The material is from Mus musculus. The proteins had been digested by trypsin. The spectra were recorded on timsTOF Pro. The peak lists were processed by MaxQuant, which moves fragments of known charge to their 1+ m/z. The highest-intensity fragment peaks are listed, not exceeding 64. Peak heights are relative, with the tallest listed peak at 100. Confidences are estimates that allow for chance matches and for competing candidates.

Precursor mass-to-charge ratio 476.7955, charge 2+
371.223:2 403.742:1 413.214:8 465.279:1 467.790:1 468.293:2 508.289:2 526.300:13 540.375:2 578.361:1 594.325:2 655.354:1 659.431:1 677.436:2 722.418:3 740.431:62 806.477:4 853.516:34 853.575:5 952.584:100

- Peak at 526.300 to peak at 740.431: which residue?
  A residue mass of 214.132, that of lysine (K) with hydroxyisobutyrylation, matches the observed gap of 214.131.

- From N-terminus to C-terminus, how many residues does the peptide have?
  7 residues.

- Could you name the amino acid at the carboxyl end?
  Lysine (K)

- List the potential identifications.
  VLK[hydroxyisobutyryl]IHEK, 90%

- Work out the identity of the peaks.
  403.742 b6++; 413.214 y3; 467.790 prec-H2O++; 508.289 y4-H2O; 526.300 y4; 540.375 b4; 594.325 int K[hydroxyisobutyryl]IHE; 659.431 b5-H2O; 677.436 b5; 722.418 y5-H2O; 740.431 y5; 806.477 b6; 853.516 y6; 952.584 prec

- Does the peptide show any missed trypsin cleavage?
  It has none.